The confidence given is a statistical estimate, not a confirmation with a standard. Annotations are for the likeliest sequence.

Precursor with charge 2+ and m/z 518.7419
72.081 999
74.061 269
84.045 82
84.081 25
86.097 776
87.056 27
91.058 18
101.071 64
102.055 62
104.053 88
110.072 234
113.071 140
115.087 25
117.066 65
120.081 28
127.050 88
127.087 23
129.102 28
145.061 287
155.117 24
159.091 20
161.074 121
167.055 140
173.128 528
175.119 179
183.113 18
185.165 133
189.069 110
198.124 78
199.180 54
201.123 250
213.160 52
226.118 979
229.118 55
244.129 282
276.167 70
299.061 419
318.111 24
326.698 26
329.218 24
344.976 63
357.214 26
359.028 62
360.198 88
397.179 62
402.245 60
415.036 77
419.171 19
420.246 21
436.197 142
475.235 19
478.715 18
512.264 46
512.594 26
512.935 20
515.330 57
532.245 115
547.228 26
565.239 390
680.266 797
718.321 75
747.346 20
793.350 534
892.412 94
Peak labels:
- y1 +R, 175.119
- y2 +T, 276.167
- y3 +C[Carbamidomethyl], 436.197
- y4 +E, 565.239
- y5 +D, 680.266
- y6 +I, 793.350
- y6^2, 397.179
- y7 +V, 892.412
- b1 +[Carbamyl]-T, 145.061
- b2 +V, 244.129
- b3 +I, 357.214
- y3-NH3, 419.171
- y4-H2O, 547.228
- b2-H2O, 226.118
- a1, 117.066
- a3, 329.218
- internal-VI-CO, 185.165
- internal-ID-CO, 201.123
- internal-VI, 213.160
- internal-ID, 229.118
- imm V, 72.081
- imm T, 74.061
- imm E-H2O, 84.045
- imm L/I, 86.097
- imm E, 102.055
Putative peptide: [Carbamyl]-TVIDEC[Carbamidomethyl]TR [0.99]
Elemental formula: C40H69N13O17S; Monoisotopic mass: 1035.4655 Da; Backbone bonds with an ion: 7 of 7; From protein: Zinc finger and BTB domain-containing protein 20 (ZBTB20, Q9HC78); Protein positions: 184-191; Precursor neutral mass: 1035.469 Da

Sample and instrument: Taxon: Homo sapiens. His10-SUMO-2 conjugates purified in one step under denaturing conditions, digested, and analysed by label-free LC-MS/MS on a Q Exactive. Enzymatic digestion was performed using trypsin. Ion dissociation was performed by HCD.